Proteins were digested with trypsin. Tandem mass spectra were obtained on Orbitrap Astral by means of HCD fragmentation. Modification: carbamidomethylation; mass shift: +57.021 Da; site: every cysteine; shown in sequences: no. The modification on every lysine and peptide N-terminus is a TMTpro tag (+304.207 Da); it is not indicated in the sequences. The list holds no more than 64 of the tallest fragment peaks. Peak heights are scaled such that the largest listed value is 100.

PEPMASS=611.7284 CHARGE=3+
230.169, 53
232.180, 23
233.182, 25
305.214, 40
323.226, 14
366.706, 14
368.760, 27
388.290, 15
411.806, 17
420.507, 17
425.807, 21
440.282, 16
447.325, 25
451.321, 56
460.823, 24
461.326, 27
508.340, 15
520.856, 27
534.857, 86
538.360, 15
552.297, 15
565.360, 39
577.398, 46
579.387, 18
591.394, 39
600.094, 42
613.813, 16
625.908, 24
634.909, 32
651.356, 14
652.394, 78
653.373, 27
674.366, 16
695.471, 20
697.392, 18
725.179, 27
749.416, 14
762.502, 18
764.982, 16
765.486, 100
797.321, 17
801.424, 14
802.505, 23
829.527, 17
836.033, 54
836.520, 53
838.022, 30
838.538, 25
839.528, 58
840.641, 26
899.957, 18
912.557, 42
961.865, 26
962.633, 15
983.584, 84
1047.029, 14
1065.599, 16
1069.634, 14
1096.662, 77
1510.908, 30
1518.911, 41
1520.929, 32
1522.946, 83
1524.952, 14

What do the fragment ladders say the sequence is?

At charge 3+, a precursor m/z of 611.7284 gives a neutral mass of 1832.163 Da.

In the y series, reading runs from the C-terminus and begins at water plus a proton (19.018):
y1 451.321: +432.303 = K(+304.21)
y2 508.340: +57.019 = G
y3 565.360: +57.020 = G
y4 652.394: +87.034 = S
y5 765.486: +113.092 = L/I
y6 912.557: +147.071 = F
y7 983.584: +71.027 = A
y8 1096.662: +113.078 = L/I
Remaining mass between the last y ion and MH+: 736.51 = K(+304.21) with the terminal +304.21

It matches KLAFLSGGK, which is 1832.171 Da by calculation. The steps do not tell L from I, so the letters chosen there are not shown by the ladders.

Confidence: secure
Matched peaks:
y5 765.486
b4^2 534.857
y7 983.584
y4 652.394
y8 1096.662
y1 451.321
y6 912.557
tag ion 305.214
y3 565.360
b5^2 591.394
b6^2 634.909
b3^2 461.326
b6-H2O^2 625.908
b2^2 425.807
y2 508.340